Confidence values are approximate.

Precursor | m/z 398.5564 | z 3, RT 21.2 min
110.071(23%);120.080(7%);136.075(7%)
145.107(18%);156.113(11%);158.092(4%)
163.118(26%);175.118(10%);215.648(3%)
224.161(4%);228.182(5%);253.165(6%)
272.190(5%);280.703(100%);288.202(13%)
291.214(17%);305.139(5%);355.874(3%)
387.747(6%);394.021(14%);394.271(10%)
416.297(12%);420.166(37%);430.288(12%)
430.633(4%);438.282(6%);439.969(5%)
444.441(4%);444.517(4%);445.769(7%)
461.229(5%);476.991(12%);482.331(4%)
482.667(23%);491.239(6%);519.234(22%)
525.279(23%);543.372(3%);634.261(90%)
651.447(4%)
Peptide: [iTRAQ4plex]-C[Carbamidomethyl]DVDIRK[iTRAQ4plex], confident, 99%
Mods: an iTRAQ 4-plex tag on the N-terminus, carbamidomethylation on C1 and an iTRAQ 4-plex tag on K7; Molecular formula: C44[13C]6H88N14[15N]2O15S; Calculated mass: 1192.6478 Da; Explained intensity: 57%; Bonds covered: 6 of 6; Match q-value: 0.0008; Neutral mass: 1192.647 Da; Residues whose order the peaks leave open: none
Identified fragments: 280.703 [y3^2] | 634.261 [b4] | 420.166 [b2] | 519.234 [b3] | 145.107 [cleaved tag] | 291.214 [y1] | 430.288 [y2-NH3] | 387.747 [y5^2] | 491.239 [a3] | 272.190 [y3-NH3^2] | 305.139 [b1] | 224.161 [y2^2] | 215.648 [y2-NH3^2] | 543.372 [y3-NH3]

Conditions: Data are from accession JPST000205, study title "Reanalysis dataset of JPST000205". The sample derives from Homo sapiens. Sample conditions: strain: HCT116; material: cells; health: colorectal cancer; itraq mix: metastatic clone (116, 117) vs non-metastatic parent clone (114, 115). Proteins were subjected to digestion with trypsin. MS/MS acquired on LTQ Orbitrap Velos.